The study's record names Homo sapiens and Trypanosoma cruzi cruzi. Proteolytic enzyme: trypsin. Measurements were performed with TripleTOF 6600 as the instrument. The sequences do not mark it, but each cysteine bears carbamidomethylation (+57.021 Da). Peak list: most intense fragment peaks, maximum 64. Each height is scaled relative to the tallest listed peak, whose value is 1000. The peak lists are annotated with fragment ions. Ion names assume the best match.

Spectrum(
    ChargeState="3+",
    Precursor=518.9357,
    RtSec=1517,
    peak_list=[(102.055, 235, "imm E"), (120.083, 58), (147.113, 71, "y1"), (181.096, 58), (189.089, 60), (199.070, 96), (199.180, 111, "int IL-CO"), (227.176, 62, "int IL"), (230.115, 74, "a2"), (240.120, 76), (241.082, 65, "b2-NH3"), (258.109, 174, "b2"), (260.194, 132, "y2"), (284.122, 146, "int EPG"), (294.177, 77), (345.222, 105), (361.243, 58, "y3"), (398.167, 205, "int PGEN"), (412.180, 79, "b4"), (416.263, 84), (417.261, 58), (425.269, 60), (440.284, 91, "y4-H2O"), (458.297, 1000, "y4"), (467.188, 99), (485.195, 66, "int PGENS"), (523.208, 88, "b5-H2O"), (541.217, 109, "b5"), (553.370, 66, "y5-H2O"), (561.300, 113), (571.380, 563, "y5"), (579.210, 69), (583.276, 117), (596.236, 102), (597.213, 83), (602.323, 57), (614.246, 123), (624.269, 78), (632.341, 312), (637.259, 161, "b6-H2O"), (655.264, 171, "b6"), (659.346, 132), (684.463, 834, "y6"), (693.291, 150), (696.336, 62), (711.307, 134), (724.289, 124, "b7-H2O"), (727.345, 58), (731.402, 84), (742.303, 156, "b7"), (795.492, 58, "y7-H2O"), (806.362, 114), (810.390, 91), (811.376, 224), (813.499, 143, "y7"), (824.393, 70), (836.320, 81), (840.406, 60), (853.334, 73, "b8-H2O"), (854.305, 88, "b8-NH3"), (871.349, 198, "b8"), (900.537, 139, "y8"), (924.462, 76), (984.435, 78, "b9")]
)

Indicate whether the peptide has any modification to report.
No, there is none to report.

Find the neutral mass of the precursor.
It comes to 1553.785 Da, via (m/z − 1.00728) × 3.

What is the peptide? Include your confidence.
QEPGENSEILPTLK (prob. 0.99)

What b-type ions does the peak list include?
b2, b4, b5, b6, b7, b8 and b9.